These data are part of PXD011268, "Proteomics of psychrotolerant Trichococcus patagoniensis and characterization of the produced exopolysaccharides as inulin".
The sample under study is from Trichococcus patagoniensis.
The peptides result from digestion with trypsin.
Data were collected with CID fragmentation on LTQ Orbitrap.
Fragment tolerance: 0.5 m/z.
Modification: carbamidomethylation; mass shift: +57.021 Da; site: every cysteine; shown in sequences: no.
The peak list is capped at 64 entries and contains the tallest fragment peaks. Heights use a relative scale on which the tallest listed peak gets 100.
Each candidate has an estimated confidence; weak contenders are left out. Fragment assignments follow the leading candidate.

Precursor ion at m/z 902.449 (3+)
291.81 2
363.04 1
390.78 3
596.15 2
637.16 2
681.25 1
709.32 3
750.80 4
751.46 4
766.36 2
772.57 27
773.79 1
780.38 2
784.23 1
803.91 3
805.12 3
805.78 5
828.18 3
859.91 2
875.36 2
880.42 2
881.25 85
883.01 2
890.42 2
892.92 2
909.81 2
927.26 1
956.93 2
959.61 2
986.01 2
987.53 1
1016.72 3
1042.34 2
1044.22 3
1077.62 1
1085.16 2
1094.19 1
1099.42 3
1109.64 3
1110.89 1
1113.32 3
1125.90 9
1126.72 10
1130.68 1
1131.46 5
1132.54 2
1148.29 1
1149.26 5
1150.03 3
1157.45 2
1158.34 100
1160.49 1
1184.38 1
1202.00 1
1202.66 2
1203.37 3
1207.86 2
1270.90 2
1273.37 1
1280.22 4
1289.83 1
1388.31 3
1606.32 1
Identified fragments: y6 (828.18); y8 +SE (1044.22); y9 +S (1131.46); y11 2+ +AA (637.16); y12 +D (1388.31); y14 2+ +AM(ox) (803.91); y18 2+ (1016.72); y20 2+ +GK (1109.64); y21 2+ +P (1158.34); y21 3+ (772.57); b4 (390.78); b11 (1099.42); y9-H2O (1113.32); y9 isotope (1132.54)
Candidate: AGYVPGKDVVLAM(ox)DAASSEFYNKEK (99%)
Modified residues: oxidation on M13
Calculated mass: 2704.3054 Da
Matched intensity: 45%
Backbone bonds with an ion: 9 of 24
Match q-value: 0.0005
Species: Trichococcus patagoniensis